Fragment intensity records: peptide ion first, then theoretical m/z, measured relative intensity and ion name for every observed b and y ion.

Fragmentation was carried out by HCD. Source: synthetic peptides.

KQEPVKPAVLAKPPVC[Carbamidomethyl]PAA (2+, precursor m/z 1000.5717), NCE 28
257.161 = 36 (b2)
258.145 = 88 (y3)
386.203 = 184 (b3)
418.175 = 144 (y4)
582.325 = 165 (b5)
614.297 = 66 (y6)
693.927 = 33 (b13^2)
709.913 = 33 (y14^2)
710.420 = 459 (b6)
711.349 = 1000 (y7)
791.988 = 94 (b15^2)
807.974 = 112 (y16^2)
839.444 = 101 (y8)
872.003 = 492 (b16^2)
872.495 = 347 (y17^2)
878.509 = 28 (b8)
910.482 = 53 (y9)
936.524 = 98 (y18^2)
956.048 = 109 (b18^2)
977.578 = 91 (b9)
1023.566 = 82 (y10)
1090.662 = 73 (b10)
1122.634 = 29 (y11)
1161.699 = 111 (b11)
1289.794 = 330 (b12)
1290.724 = 429 (y13)
1418.819 = 30 (y14)

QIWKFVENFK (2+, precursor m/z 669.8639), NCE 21
147.113 = 260 (y1)
242.150 = 672 (b2)
294.181 = 199 (y2)
408.224 = 439 (y3)
428.229 = 247 (b3)
523.277 = 53 (b8^2)
537.267 = 207 (y4)
549.293 = 691 (y8^2)
556.324 = 174 (b4)
596.811 = 85 (b9^2)
605.835 = 144 (y9^2)
636.335 = 238 (y5)
703.393 = 93 (b5)
783.404 = 798 (y6)
802.461 = 113 (b6)
911.499 = 394 (y7)
931.504 = 202 (b7)
1045.547 = 89 (b8)
1097.578 = 1000 (y8)
1192.615 = 142 (b9)

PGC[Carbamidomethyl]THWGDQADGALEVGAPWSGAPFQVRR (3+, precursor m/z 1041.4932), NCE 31
155.081 = 64 (b2)
175.119 = 370 (y1)
315.112 = 285 (b3)
401.738 = 77 (y6^2)
416.160 = 70 (b4)
509.283 = 69 (y9^2)
553.219 = 452 (b5)
650.849 = 292 (y11^2)
677.267 = 96 (b13^2)
686.368 = 121 (y12^2)
714.878 = 177 (y13^2)
739.298 = 377 (b6)
764.413 = 316 (y14^2)
798.331 = 76 (b15^2)
885.476 = 90 (y16^2)
911.346 = 199 (b8)
949.505 = 1000 (y18^2)
1106.567 = 426 (y21^2)
1110.442 = 91 (b10)
1192.591 = 663 (y23^2)
1225.469 = 124 (b11)
1285.630 = 438 (y24^2)
1300.691 = 115 (y11)
1354.160 = 129 (y25^2)

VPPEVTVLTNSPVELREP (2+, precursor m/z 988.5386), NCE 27
197.128 = 171 (b2)
401.214 = 65 (y3)
423.224 = 146 (b4)
514.298 = 71 (y4)
522.292 = 105 (b5)
623.340 = 46 (b6)
722.408 = 98 (b7)
835.492 = 119 (b8)
839.462 = 87 (y7)
890.478 = 88 (y16^2)
926.494 = 71 (y8)
931.007 = 87 (b17^2)
939.004 = 1000 (y17^2)
1040.537 = 95 (y9)
1141.585 = 239 (y10)
1254.669 = 194 (y11)
1353.737 = 51 (y12)
1454.785 = 129 (y13)
1779.949 = 131 (y16)

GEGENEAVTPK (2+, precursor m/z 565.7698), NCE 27
147.113 = 67 (y1)
187.071 = 752 (b2)
244.093 = 210 (b3)
244.166 = 720 (y2)
345.213 = 967 (y3)
373.135 = 123 (b4)
379.706 = 59 (y7^2)
444.227 = 7 (y8^2)
444.282 = 136 (y4)
472.738 = 101 (y9^2)
487.178 = 26 (b5)
515.319 = 327 (y5)
537.259 = 34 (y10^2)
616.221 = 43 (b6)
644.361 = 243 (y6)
687.258 = 37 (b7)
758.404 = 625 (y7)
786.326 = 123 (b8)
887.447 = 133 (y8)
944.468 = 1000 (y9)

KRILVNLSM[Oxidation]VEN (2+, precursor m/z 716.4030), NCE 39
133.061 = 865 (y1)
262.103 = 112 (y2)
285.203 = 271 (b2)
398.287 = 113 (b3)
419.287 = 161 (b7^2)
462.803 = 218 (b8^2)
511.371 = 302 (b4)
536.321 = 263 (b9^2)
610.440 = 373 (b5)
724.483 = 1000 (b6)
837.567 = 517 (b7)
924.599 = 481 (b8)
1071.634 = 249 (b9)

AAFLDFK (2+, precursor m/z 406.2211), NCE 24
143.081 = 456 (b2)
147.113 = 57 (y1)
261.650 = 1 (y4^2)
290.150 = 89 (b3)
294.181 = 474 (y2)
335.184 = 285 (y5^2)
370.703 = 29 (y6^2)
403.234 = 6 (b4)
409.208 = 256 (y3)
518.261 = 6 (b5)
522.292 = 374 (y4)
665.329 = 1 (b6)
669.361 = 1000 (y5)
740.398 = 210 (y6)

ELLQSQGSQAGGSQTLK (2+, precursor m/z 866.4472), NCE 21
147.113 = 133 (y1)
243.134 = 245 (b2)
260.197 = 135 (y2)
356.218 = 200 (b3)
361.245 = 247 (y3)
484.277 = 199 (b4)
576.335 = 210 (y5)
624.813 = 211 (y13^2)
633.357 = 137 (y6)
688.842 = 636 (y14^2)
690.378 = 582 (y7)
699.367 = 174 (b6)
745.384 = 629 (y15^2)
761.415 = 535 (y8)
889.474 = 270 (y9)
976.506 = 231 (y10)
1033.527 = 1000 (y11)
1042.516 = 155 (b10)
1161.586 = 336 (y12)
1248.618 = 812 (y13)
1376.676 = 340 (y14)

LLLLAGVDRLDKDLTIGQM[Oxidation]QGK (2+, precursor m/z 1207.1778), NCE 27
147.113 = 115 (y1)
340.259 = 199 (b3)
479.228 = 198 (y4)
664.308 = 904 (y6)
777.392 = 249 (y7)
795.497 = 127 (b8)
809.933 = 287 (y14^2)
878.440 = 229 (y8)
991.524 = 839 (y9)
1037.552 = 149 (y19^2)
1094.094 = 168 (y20^2)
1105.614 = 183 (b20^2)
1179.710 = 1000 (b11)
1234.646 = 483 (y11)
1307.805 = 229 (b12)
1422.832 = 711 (b13)
1535.916 = 185 (b14)
1618.858 = 152 (y14)
1750.047 = 492 (b16)

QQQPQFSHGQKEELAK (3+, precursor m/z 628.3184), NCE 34
147.113 = 545 (y1)
218.150 = 356 (y2)
257.124 = 380 (b2)
331.234 = 160 (y3)
385.183 = 59 (b3)
451.751 = 48 (y8^2)
460.277 = 62 (y4)
520.280 = 162 (y9^2)
563.796 = 118 (y10^2)
589.319 = 64 (y5)
610.294 = 63 (b5)
637.330 = 222 (y11^2)
701.360 = 114 (y12^2)
717.414 = 126 (y6)
749.886 = 1000 (y13^2)
902.494 = 365 (y8)
1039.553 = 137 (y9)
1126.585 = 137 (y10)
1273.654 = 95 (y11)

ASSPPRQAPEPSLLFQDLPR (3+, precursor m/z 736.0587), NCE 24
159.076 = 61 (b2)
175.119 = 42 (y1)
272.172 = 357 (y2)
314.674 = 33 (y5^2)
385.256 = 187 (y3)
388.208 = 97 (y6^2)
398.209 = 36 (b8^2)
444.751 = 49 (y7^2)
446.735 = 62 (b9^2)
500.283 = 274 (y4)
501.293 = 69 (y8^2)
511.257 = 137 (b10^2)
559.783 = 41 (b11^2)
593.335 = 917 (y10^2)
603.299 = 161 (b12^2)
628.341 = 471 (y5)
659.841 = 259 (b13^2)
706.383 = 97 (y12^2)
716.383 = 272 (b14^2)
724.374 = 73 (b7)
775.410 = 1000 (y6)
789.917 = 77 (b15^2)
795.411 = 277 (b8)
853.947 = 36 (b16^2)
888.494 = 570 (y7)
911.460 = 36 (b17^2)
932.507 = 128 (y16^2)
968.002 = 56 (b18^2)
981.034 = 274 (y17^2)
1001.578 = 132 (y8)
1021.506 = 651 (b10)
1024.550 = 138 (y18^2)
1088.610 = 110 (y9)
1185.663 = 295 (y10)
1205.591 = 45 (b12)
1314.705 = 49 (y11)
1318.675 = 58 (b13)
1431.759 = 42 (b14)